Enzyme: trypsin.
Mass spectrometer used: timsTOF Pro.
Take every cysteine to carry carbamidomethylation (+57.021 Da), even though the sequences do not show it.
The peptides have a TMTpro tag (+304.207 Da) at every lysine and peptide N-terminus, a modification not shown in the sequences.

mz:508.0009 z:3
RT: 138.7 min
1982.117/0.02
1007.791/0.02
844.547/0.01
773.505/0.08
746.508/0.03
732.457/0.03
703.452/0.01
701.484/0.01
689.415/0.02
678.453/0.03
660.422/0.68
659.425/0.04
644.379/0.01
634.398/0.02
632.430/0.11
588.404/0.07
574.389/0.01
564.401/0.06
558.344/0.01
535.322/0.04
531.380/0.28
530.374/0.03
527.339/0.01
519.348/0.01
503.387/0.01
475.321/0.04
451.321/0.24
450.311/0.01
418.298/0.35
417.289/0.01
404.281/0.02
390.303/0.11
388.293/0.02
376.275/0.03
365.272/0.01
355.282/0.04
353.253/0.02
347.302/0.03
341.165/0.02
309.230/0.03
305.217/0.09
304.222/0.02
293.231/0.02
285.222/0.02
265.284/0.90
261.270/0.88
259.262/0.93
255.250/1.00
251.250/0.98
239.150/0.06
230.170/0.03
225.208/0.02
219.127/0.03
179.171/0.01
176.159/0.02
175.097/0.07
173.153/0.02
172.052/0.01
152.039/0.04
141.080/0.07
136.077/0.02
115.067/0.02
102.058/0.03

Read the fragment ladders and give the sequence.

The precursor appears at m/z 508.0009 with charge 3+; its neutral mass is 1520.981 Da.

y ladder as read from the C-terminus, with water plus a proton (19.018) as the base:
y1 451.321: +432.303 = K(+304.21)
y2 564.401: +113.080 = L/I
y3 678.453: +114.052 = N
Remainder from the last y ion to MH+: 843.54 = an unassigned stretch

b series | from N-terminus | start H+ (1.007):
b1 418.298: +417.291 = L/I with the terminal +304.21
b2 531.380: +113.082 = L/I
b3 660.422: +129.042 = E
b4 773.505: +113.083 = L/I
b5 844.547: +71.042 = A
From the last b ion up to MH+ less water: 659.43 = an unassigned stretch

Matched peptide: LLEIANLK. Calculated mass: 1520.979 Da. Caveat: nothing in these steps tells L from I.

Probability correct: 99%
Interpreted peaks: 390.303 = a1, 418.298 = b1, 451.321 = y1, 503.387 = a2, 531.380 = b2, 564.401 = y2, 632.430 = a3, 660.422 = b3, 678.453 = y3, 732.457 = y4-NH3, 773.505 = b4, 844.547 = b5